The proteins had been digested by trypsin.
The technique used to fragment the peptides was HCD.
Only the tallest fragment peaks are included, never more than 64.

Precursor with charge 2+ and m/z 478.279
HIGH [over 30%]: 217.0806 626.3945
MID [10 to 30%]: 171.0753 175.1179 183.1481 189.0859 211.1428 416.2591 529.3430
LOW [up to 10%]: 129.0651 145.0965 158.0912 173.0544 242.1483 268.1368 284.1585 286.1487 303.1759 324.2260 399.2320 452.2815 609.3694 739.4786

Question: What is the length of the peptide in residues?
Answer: It contains 8 residues.

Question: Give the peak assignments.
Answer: 175.1179 is y1, 303.1759 is y2, 416.2591 is y3, 529.3430 is y4, 626.3945 is y5, 739.4786 is y6, 217.0806 is b2, 158.0912 is y1-NH3, 286.1487 is y2-NH3, 399.2320 is y3-NH3, 609.3694 is y5-NH3, 189.0859 is a2, 183.1481 is int. IP-CO, 211.1428 is int. IP, 242.1483 is int. LQ, 324.2260 is int. IPL, 452.2815 is int. PLLQ

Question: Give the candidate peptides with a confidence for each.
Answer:
1. TDIPLLQR, probability 0.99

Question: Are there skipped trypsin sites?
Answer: Zero missed sites.

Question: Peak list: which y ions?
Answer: y1, y2, y3, y4, y5 and y6.

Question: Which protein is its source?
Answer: Ras association domain-containing protein 6 (RASSF6, Q6ZTQ3), residues 280 to 287.